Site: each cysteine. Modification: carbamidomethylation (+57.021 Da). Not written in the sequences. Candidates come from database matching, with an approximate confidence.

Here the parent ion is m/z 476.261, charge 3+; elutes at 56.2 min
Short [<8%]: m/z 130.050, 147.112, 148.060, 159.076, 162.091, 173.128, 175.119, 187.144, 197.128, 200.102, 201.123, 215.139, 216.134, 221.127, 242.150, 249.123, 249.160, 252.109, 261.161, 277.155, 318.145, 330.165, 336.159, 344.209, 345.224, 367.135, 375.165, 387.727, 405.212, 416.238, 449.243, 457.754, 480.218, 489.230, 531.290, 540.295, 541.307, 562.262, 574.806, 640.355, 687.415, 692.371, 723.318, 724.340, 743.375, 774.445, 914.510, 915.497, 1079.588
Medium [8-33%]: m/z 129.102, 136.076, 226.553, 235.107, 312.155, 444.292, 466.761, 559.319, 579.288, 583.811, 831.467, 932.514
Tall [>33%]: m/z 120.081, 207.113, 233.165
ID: FISFTGSKDVGLR
Confidence: very strong, 99%
Other possibilities: none close
Modifications: none; Molecular formula: C65H103N17O19; Theoretical neutral mass: 1425.7616 Da; Backbone bonds with an ion: 11 of 12; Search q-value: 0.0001; Species: Fervidobacterium pennivorans
Assigned peaks: 120.081 is immonium F, 159.076 is int(TG), 173.128 is int(IS-CO), 175.119 is y1, 201.123 is int(IS), 207.113 is int(SF-CO), 216.134 is int(SK), 221.127 is int(FT-CO), 233.165 is a2, 235.107 is int(SF), 249.123 is int(FT), 261.161 is b2, 344.209 is y6++, 345.224 is y3, 387.727 is y7++, 416.238 is y8++, 444.292 is y4, 457.754 is y9-H2O++, 466.761 is y9++, 531.290 is y10-H2O++, 540.295 is y10++, 541.307 is y5-H2O, 559.319 is y5, 574.806 is y11-H2O++, 583.811 is y11++, 640.355 is y12++, 687.415 is y6, 774.445 is y7, 831.467 is y8, 914.510 is y9-H2O, 932.514 is y9, 1079.588 is y10

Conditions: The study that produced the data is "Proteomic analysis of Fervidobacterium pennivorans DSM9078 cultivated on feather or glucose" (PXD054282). The sample was prepared from Fervidobacterium pennivorans DSM 9078. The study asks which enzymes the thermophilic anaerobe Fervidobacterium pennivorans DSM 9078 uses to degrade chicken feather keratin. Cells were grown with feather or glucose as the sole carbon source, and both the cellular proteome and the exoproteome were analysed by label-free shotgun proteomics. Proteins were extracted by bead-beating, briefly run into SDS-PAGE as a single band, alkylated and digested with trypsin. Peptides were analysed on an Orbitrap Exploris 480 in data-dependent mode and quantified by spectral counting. Experimental condition: strain: DSM 9078; genome: CP003260. Proteolysis: trypsin. Data were collected on Orbitrap Exploris 480.